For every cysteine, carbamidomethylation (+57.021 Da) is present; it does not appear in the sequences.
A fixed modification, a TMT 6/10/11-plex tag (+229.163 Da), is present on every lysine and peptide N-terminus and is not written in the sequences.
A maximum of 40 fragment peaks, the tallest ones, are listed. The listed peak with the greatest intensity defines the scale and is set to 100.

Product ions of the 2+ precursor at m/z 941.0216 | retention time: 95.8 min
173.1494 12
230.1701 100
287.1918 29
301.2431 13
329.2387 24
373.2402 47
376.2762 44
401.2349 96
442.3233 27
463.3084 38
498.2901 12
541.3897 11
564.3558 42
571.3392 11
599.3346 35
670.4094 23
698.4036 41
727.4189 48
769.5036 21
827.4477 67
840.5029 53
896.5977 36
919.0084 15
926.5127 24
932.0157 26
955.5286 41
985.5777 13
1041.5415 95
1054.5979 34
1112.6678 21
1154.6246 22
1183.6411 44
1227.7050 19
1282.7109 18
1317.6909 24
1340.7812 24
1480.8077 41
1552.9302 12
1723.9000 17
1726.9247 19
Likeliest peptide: GNPTVEVDLYTSK
Match probability: 0.99
Other candidates: n/a
Modifications: only the fixed ones
Chemical formula: C78[13C]8H139N17[15N]2O27
Monoisotopic mass: 1880.0297 Da
Mass error: -0.6 ppm
Explained intensity: 79%
Cleavages seen: 12 of 12
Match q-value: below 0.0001
Taxon: Felis catus
Observed mass: 1880.029 Da
Residues whose order the peaks leave open: none
Identified fragments: 230.1701 (whole tag), 401.2349 (b2+), 1041.5415 (b8+), 827.4477 (b6+), 840.5029 (y5+), 727.4189 (y4+), 373.2402 (a2+), 1183.6411 (y8+), 376.2762 (y1+), 564.3558 (y3+), 955.5286 (y6+), 698.4036 (b5+), 1480.8077 (y11+), 463.3084 (y2+), 599.3346 (b4+), 1054.5979 (y7+), 287.1918 (b1+), 932.0157 (precursor-H2O++), 1317.6909 (b10+), 926.5127 (b7+), 670.4094 (a5+), 1154.6246 (b9+), 1282.7109 (y9+), 498.2901 (b3+), 571.3392 (a4+)

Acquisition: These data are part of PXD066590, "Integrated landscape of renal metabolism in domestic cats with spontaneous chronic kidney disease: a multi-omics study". Origin (species): Felis catus. Conditions of this sample: material: kidney medulla. The digesting enzyme was trypsin. What were the spectra measured on? Orbitrap Fusion Lumos.